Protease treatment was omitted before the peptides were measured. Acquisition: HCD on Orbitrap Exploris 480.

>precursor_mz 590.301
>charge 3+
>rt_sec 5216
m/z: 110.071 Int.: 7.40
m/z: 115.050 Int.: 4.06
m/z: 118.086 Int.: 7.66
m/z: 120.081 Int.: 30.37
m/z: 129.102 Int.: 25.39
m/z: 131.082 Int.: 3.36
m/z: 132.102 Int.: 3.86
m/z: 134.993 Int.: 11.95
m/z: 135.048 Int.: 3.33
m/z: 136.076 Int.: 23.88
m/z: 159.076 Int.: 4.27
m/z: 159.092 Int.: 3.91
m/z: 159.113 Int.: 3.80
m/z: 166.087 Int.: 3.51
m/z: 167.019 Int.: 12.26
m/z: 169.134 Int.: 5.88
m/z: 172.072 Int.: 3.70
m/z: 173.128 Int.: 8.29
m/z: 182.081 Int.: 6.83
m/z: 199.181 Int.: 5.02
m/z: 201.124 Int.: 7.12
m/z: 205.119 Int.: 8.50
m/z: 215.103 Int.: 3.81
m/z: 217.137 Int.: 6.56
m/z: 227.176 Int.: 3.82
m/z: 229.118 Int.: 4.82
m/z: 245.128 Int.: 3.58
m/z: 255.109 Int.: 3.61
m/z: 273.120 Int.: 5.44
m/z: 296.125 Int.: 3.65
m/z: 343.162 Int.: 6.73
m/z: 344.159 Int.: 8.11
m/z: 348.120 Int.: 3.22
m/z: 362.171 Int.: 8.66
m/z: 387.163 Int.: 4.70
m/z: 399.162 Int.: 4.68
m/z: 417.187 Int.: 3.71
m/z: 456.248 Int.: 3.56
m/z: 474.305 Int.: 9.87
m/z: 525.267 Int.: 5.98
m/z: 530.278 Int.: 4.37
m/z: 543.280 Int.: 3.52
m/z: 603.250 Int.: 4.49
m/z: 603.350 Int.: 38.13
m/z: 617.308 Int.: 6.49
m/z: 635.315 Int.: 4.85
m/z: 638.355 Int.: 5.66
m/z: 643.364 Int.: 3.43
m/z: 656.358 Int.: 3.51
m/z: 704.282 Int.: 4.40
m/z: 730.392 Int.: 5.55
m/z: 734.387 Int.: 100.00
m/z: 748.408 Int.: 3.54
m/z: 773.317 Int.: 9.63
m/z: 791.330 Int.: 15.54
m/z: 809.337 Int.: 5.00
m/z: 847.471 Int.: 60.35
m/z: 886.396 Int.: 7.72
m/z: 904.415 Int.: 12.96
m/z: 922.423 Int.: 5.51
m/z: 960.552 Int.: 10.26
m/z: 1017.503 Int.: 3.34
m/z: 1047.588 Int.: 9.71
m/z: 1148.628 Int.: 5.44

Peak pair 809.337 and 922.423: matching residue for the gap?
Here the gap is 113.086, a match for leucine or isoleucine (L/I) with its residue mass of 113.084.

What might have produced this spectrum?
* GGGTGSGFTSLLMERLSV, 99%

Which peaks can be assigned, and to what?
b2: 115.050
y1: 118.086
imm F: 120.081
int(GT-28): 131.082
int(GT): 159.076
b3: 172.072
int(SL-28): 173.128
int(LL-28): 199.181
int(SL): 201.124
y2: 205.119
int(LL): 227.176
b4-18: 255.109
b4: 273.120
b6-18: 399.162
y4: 474.305
int(LMER): 530.278
b8-18: 603.250
y5: 603.350
y6: 734.387
b10-18: 791.330
b10: 809.337
y7: 847.471
b11-18: 904.415
b11: 922.423
y8: 960.552
b12-18: 1017.503
y9: 1047.588
y10: 1148.628